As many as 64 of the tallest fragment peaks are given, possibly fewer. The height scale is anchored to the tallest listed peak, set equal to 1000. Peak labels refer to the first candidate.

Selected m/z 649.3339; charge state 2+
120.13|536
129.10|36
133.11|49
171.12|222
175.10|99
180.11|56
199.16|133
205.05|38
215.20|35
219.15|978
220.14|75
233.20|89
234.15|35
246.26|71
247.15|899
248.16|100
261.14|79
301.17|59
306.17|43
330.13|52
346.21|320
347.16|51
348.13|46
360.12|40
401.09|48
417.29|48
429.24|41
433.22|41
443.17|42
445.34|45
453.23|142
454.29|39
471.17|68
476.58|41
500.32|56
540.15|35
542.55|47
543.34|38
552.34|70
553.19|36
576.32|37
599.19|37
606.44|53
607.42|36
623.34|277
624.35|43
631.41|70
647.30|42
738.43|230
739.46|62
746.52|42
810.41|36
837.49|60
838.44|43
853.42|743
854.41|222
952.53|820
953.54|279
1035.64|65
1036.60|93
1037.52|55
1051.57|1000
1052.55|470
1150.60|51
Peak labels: 175.10 (y1 +R); 306.17 (y2 +M); 453.23 (y3 +F); 552.34 (y4 +V); 623.34 (y5 +A); 738.43 (y6 +D); 853.42 (y7 +D); 952.53 (y8 +V); 1051.57 (y9 +V); 1150.60 (y10 +V); 247.15 (b2 +FV); 346.21 (b3 +V); 445.34 (b4 +V); 746.52 (b7 +DDA); 219.15 (a2); 417.29 (a4); 454.29 (y3 isotope); 624.35 (y5 isotope); 739.46 (y6 isotope); 854.41 (y7 isotope); 953.54 (y8 isotope); 1052.55 (y9 isotope)
Ranking:
1. FVVVDDAVFMR, probability 0.99
PTMs: none
Elemental formula: C60H92N14O16S
Precursor error: -0.3 ppm
Share of listed intensity explained: 70%
Cleavages seen: 10 of 10
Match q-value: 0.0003
Species: Ruminiclostridium cellulolyticum

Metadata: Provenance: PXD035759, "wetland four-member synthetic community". Conditions of this sample: organism: Ruminiclostridium cellulolyticum + Desulfovibrio vulgaris + Methanospirillum hungatei + Methanosaeta concilii; strain: H10 + Hildenborough + JF-1 + GP6; material: cells (quad-culture cell pellet); medium: modified VM medium with 10 g/L cellulose. Protease for the digest: trypsin. Setup: LTQ Orbitrap Elite, HCD. The fragment scans are low resolution (about ±0.5 m/z).